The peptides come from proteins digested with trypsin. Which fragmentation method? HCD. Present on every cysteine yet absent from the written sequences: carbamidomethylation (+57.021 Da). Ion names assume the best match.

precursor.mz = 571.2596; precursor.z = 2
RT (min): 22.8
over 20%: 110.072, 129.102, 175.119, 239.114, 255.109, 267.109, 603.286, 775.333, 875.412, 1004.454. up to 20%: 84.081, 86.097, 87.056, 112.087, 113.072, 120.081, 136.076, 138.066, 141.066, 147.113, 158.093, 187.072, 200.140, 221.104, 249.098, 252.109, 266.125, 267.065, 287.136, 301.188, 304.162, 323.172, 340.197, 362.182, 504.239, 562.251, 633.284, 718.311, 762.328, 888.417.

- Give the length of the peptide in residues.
  It has 9 residues.

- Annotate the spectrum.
  86.097 = immonium L/I | 110.072 = immonium H | 112.087 = immonium R-NH3 | 158.093 = y1-NH3 | 175.119 = y1 | 239.114 = a2 | 249.098 = b2-H2O | 267.109 = b2 | 287.136 = y2-NH3 | 304.162 = y2 | 362.182 = b3-H2O | 504.239 = y4 | 562.251 = prec-H2O++ | 633.284 = y5 | 762.328 = y6 | 875.412 = y7 | 1004.454 = y8

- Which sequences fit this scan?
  {"HELEEAEER": 0.99}

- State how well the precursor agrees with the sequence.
  theoretical_mz=571.2596; error=-0.1 ppm.

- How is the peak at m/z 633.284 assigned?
  m/z 633.284, ion y5, the last 5 residues (EAEER), charge 1+.